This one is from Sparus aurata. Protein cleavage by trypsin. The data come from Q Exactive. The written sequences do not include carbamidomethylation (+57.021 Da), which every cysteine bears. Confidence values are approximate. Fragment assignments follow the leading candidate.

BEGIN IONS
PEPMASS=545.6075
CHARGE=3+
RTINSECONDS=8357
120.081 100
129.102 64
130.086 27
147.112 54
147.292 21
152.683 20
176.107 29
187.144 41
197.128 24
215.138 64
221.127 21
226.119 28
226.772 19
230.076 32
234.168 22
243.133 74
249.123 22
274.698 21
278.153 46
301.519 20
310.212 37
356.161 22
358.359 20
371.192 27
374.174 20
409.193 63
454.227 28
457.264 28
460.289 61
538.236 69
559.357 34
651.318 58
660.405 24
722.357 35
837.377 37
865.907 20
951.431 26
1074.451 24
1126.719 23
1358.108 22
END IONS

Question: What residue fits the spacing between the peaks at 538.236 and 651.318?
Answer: Gap: 113.082 | Match: leucine or isoleucine (L/I) | Residue mass: 113.084

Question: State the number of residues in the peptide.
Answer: 14 residues in total.

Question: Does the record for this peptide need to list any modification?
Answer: No modifications to list.

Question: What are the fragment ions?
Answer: [(129.10, "y1-H2O+"), (130.09, "y1-NH3+"), (147.11, "y1+"), (187.14, "a2+"), (197.13, "b2-H2O+"), (215.14, "b2+"), (230.08, "internal-ND"), (243.13, "internal-LE"), (278.15, "y2+"), (310.21, "b3-H2O+"), (356.16, "internal-IEM-H2O"), (371.19, "internal-LEQ"), (374.17, "internal-IEM"), (409.19, "y3+"), (457.26, "b4+"), (538.24, "y4+"), (651.32, "y5+"), (722.36, "y6+"), (837.38, "y7+"), (951.43, "y8+")]

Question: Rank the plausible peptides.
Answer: LTLEQVNDAIEMMK
Probability correct: 99%
Also possible: none close